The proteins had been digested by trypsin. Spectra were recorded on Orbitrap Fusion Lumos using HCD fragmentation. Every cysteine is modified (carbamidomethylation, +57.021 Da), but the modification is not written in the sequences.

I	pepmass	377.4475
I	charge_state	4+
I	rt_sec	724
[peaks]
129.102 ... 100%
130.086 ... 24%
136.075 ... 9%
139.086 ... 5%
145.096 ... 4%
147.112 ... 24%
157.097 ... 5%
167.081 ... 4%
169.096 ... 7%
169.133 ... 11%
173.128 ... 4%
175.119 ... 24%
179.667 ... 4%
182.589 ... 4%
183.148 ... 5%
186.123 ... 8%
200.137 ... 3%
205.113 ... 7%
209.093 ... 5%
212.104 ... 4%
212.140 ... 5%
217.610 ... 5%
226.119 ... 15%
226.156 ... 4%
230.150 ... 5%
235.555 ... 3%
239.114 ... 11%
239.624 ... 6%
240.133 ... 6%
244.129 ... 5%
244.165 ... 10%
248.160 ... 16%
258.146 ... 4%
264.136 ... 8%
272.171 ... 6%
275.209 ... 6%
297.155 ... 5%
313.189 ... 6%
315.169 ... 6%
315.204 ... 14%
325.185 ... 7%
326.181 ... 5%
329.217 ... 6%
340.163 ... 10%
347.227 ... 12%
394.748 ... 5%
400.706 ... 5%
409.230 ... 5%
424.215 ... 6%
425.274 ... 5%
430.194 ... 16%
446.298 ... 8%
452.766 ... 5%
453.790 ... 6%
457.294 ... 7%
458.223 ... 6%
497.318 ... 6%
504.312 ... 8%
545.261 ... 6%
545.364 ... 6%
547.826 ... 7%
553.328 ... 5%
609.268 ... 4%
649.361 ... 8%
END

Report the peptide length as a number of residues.
14 residues long.

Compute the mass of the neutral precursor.
The value is 1505.761 Da, the product of (m/z − 1.00728) and 4.

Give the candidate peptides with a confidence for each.
KGEDSSDDKVVVTK
Confidence in the match: very high

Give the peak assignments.
y1-H2O = 129.102, y1-NH3 = 130.086, y1 = 147.112, b2-NH3 = 169.096, b2 = 186.123, y2-H2O = 230.150, y2 = 248.160, b3-H2O = 297.155, b3 = 315.169, y3-H2O = 329.217, y3 = 347.227, y7++ = 394.748, b4 = 430.194, y4 = 446.298, int(DDKV) = 458.223, y5 = 545.364

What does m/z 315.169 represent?
The ion b3 accounts for m/z 315.169: the first 3 residues (KGE), charge 1+.

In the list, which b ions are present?
b2, b3 and b4.